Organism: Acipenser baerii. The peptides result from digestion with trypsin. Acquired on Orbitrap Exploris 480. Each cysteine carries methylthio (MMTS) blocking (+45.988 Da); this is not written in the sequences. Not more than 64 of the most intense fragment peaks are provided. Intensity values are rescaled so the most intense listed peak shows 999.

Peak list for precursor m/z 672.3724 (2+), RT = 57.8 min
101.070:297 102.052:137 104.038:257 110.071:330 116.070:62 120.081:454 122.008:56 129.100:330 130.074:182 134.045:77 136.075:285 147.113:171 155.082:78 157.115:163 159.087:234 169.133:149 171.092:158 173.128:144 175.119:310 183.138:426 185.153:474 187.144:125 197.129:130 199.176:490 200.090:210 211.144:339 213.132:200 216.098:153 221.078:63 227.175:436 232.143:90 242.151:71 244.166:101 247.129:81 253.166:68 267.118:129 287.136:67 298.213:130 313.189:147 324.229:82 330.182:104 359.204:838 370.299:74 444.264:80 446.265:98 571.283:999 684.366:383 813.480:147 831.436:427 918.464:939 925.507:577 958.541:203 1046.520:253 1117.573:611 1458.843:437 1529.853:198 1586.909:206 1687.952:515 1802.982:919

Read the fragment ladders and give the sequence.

The precursor at m/z 672.3724 with charge 2+ has a neutral mass of 1342.730 Da.

We read the y series from the C-terminus, starting from water plus a proton (19.018):
y1 175.119: +156.101 = R
y3 359.204: +184.085 = perhaps P + S (order unknown)
y5 571.283: +212.079 = perhaps D + P (order unknown)
y6 684.366: +113.083 = L/I
y7 831.436: +147.070 = F
y8 918.464: +87.028 = S
y9 1046.520: +128.056 = Q
y10 1117.573: +71.053 = A
From the final y ion to the whole peptide (MH+): 226.16 = perhaps L/I + L/I

b-ion ladder, read starting at the N-terminus, from a single proton (1.007):
b2 227.175: +226.168 = perhaps L/I + L/I
b3 298.213: +71.038 = A

From these steps alone: [gap 226.168]AQSFL[gap 212.079][gap 184.085]R. L is written for L/I.

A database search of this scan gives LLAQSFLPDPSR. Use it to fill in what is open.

226.168 = LL (calculated 226.168)
212.079 = PD (calculated 212.080)
184.085 = PS (calculated 184.085)
Total: 1342.725 Da calculated, 1342.730 Da from the precursor.

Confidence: near certain, 99%
Assigned peaks: 175.12 (y1); 359.20 (y3); 571.28 (y5); 684.37 (y6); 831.44 (y7); 918.46 (y8); 1046.52 (y9); 1117.57 (y10); 227.18 (b2); 298.21 (b3); 287.14 (AQS internal); 313.19 (LAQ internal); 101.07 (imm Q); 120.08 (imm F)